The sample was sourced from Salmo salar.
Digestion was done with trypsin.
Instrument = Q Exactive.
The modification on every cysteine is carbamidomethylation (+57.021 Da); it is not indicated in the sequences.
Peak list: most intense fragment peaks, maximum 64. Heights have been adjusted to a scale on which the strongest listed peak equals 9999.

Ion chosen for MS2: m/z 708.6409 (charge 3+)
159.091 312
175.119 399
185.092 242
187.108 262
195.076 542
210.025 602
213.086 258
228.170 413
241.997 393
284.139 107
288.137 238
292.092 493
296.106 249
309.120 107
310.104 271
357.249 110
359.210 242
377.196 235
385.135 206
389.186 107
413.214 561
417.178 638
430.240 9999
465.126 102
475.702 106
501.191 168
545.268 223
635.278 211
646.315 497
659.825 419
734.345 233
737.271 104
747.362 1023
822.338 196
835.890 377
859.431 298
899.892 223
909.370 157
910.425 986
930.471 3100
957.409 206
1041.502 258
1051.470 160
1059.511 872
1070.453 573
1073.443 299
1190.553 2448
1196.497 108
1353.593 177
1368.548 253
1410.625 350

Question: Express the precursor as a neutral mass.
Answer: The m/z less the proton mass (1.00728), all multiplied by 3, is 2122.901 Da.

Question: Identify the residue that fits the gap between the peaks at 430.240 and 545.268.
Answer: The distance between the peaks is 115.028, which fits the residue mass of aspartate (D), 115.027.

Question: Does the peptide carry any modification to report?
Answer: No modifications to list.

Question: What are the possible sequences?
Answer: {"NPDGDSKGPWCYTTDPGTR": "99%"}

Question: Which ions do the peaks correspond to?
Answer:
175.12	y1
430.24	y4
545.27	y5
646.32	y6
747.36	y7
910.43	y8
1070.45	y9
1353.59	y11
1410.63	y12
413.21	y4-NH3
195.08	b2-NH3
309.12	b3-H2O
310.10	b3-NH3
185.09	PD-CO internal
213.09	PD internal
284.14	PW internal
385.14	PDGD internal
501.19	GPWC internal
159.09	immonium W

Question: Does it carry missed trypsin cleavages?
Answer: No cut occurred after K7, so the count is 1.

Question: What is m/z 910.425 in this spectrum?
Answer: The signal at m/z 910.425 is annotated y8: the last 8 residues (YTTDPGTR), charge 1+.

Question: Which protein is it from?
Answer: Plasminogen (LOC106571394, A0A1S3MAB2), residues 154 to 172.